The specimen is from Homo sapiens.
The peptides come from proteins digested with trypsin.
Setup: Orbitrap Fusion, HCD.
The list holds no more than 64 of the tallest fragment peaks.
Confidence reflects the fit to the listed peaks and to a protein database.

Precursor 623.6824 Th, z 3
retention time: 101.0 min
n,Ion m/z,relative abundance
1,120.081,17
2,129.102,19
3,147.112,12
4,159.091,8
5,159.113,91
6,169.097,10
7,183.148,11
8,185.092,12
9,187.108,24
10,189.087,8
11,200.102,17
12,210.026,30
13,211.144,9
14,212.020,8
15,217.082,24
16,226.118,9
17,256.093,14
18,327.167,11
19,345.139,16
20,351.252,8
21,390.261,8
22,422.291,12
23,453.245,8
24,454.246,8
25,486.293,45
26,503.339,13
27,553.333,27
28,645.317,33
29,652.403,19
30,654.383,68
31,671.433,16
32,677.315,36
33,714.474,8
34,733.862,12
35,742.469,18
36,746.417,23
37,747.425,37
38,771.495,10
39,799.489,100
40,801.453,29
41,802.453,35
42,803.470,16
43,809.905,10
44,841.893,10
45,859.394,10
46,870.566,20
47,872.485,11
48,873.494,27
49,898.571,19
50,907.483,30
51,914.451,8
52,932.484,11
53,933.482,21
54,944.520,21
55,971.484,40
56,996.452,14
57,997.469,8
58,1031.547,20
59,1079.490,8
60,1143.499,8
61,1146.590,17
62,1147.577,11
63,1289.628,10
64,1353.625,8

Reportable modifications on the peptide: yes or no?
Yes (a heavy SILAC label on R3, oxidation on M12 and a SILAC label on K18).

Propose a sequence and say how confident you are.
LNR[Label:13C(6)]LPAAGVGDM[Oxidation]VMATVK[Label:2H(4)]
Reliability: 0.99

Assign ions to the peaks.
351.252: y(3)
422.291: y(4)
553.333: y(5)
652.403: y(6)
914.451: y(8)
971.484: y(9)
390.261: b(3)
503.339: b(4)
671.433: b(6)
742.469: b(7)
799.489: b(8)
898.571: b(9)
907.483: y(9)-CH4SO
714.474: a(7)
771.495: a(8)
870.566: a(9)
200.102: int. AAG
453.245: int. PAAGVG

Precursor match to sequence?
The deviation from the calculated m/z of 623.6825 is -0.2 ppm.